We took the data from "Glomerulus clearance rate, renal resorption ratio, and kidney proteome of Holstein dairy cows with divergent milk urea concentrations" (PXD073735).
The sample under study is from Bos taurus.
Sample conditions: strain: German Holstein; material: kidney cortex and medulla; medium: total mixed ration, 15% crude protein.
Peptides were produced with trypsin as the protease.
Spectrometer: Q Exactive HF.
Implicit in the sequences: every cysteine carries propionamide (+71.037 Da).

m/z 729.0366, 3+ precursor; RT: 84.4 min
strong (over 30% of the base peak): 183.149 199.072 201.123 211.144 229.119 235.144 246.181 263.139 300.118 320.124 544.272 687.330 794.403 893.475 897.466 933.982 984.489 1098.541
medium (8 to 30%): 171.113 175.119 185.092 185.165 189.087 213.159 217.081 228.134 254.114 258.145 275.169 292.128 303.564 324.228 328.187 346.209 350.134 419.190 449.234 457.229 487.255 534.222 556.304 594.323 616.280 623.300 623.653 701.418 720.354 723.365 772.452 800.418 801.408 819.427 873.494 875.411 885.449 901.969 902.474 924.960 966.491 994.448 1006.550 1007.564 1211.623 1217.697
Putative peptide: DGFVDIVEVLNSPLE[+14.0157]GPDQK - 0.90
Elemental formula: C97H153N23O34; Theoretical neutral mass: 2184.0950 Da; Intensity explained: 39%; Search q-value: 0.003; Source protein: ACOT2 protein (ACOT2, A6QQA9); Protein positions: 330-349; Precursor neutral mass: 2184.088 Da; Order taken from the database: D1-F3, I6-E8, P17-D18, Q19-K20
Peak labels:
275.169 y2
487.255 y4
544.272 y5
687.330 y6
800.418 y7
897.466 y8
449.234 y8^2
984.489 y9
1098.541 y10
1211.623 y11
320.124 b3
419.190 b4
534.222 b5
875.411 b8
258.145 y2-17
966.491 y9-18
292.128 a3
723.365 prec-17^3
328.187 int. VDI
457.229 int. DIVE
623.300 int. PLE[+14.0157]GPD